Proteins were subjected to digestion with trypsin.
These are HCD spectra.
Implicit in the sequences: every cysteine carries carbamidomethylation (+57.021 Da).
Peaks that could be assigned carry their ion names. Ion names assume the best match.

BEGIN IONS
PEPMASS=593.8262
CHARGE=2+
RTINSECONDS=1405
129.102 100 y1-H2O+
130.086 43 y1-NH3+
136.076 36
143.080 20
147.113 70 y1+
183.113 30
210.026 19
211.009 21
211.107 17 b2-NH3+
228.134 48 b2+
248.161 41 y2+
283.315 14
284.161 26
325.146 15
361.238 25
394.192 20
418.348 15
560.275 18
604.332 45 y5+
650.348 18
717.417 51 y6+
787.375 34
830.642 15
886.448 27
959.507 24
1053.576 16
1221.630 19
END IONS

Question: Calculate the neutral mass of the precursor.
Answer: Neutral mass: 1185.638 Da; formula: (m/z − 1.00728) × 2.

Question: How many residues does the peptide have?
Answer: Residues: 10.

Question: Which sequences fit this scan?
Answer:
- LNNQINELTK (prob. 99%)